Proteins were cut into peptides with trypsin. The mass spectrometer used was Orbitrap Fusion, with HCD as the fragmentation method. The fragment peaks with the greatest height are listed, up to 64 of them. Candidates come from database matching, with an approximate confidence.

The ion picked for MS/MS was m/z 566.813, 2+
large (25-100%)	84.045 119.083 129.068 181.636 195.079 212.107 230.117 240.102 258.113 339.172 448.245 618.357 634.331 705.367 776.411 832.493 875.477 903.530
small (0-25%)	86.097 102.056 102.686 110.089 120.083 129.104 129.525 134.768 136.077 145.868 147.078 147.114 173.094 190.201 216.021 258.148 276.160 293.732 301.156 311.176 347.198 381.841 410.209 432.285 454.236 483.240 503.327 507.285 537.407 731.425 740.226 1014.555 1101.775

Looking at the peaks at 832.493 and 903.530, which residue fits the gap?
The observed gap, 71.037, agrees with the residue mass of alanine (A), 71.037.

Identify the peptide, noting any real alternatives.
1. TQATIDAATIK (prob. 0.99)

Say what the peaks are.
84.045: Q-NH3 immonium | 86.097: L/I immonium | 129.104: y1-H2O | 147.114: y1 | 212.107: b2-H2O | 230.117: b2 | 301.156: b3 | 432.285: y4 | 503.327: y5 | 618.357: y6 | 832.493: y8 | 903.530: y9 | 1014.555: y10-NH3
Probably mixed in: EQVAAWTAEK/2 at m/z 566.78, with 258.113: b2 | 276.160: y2 | 347.198: y3 | 448.245: y4 | 634.331: y5 | 705.367: y6 | 776.411: y7 | 875.477: y8